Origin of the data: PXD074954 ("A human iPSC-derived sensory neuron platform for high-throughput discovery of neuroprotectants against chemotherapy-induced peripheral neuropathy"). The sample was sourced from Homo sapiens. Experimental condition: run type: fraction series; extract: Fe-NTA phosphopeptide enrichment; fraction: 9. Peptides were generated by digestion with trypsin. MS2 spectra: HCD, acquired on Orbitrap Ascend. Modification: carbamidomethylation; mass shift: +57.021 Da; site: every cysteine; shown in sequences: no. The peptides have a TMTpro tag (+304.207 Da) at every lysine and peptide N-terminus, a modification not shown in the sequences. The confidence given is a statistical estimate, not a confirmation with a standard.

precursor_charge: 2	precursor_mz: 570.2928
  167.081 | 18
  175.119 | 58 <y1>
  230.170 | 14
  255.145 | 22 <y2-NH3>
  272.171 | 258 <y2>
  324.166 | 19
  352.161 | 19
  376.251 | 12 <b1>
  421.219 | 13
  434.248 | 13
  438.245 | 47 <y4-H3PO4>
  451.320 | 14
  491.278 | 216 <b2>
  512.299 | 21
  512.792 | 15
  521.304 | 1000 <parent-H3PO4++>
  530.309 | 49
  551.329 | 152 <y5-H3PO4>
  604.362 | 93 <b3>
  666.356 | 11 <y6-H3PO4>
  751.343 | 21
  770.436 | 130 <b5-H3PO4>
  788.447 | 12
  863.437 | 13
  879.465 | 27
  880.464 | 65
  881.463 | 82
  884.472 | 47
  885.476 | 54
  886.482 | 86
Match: ADIPS(ph)PR
Assignment confidence: possible
Other contenders: ADLPS(ph)PR, possible
Observed mass: 1138.571 Da